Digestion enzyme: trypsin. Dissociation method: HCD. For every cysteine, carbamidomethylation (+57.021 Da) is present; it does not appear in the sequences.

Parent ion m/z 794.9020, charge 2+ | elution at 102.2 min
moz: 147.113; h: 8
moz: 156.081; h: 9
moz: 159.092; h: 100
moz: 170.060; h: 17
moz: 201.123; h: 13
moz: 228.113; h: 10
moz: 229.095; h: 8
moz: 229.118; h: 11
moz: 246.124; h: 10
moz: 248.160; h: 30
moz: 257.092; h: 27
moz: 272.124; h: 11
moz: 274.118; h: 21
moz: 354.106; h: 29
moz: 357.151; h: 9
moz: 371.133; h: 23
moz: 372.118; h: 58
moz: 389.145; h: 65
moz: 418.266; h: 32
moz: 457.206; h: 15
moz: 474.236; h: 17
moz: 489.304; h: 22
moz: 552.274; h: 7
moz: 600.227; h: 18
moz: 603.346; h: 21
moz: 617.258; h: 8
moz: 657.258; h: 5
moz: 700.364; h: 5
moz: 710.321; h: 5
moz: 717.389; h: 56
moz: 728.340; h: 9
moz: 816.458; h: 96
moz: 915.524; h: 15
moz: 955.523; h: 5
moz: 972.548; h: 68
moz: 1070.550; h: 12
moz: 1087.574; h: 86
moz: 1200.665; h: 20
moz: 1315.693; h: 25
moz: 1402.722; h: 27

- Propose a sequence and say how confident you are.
  WSDIDGVVNNAGITK [0.99]

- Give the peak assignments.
  147.113 y1, 159.092 W immonium, 201.123 internal DI-CO, 229.095 internal NN, 229.118 internal DI, 246.124 a2, 248.160 y2, 272.124 internal DGV, 274.118 b2, 357.151 internal NNAG, 371.133 b3-H2O, 389.145 b3, 418.266 y4, 489.304 y5, 603.346 y6, 617.258 b5, 700.364 y7-NH3, 717.389 y7, 816.458 y8, 915.524 y9, 955.523 y10-NH3, 972.548 y10, 1070.550 y11-NH3, 1087.574 y11, 1200.665 y12, 1315.693 y13, 1402.722 y14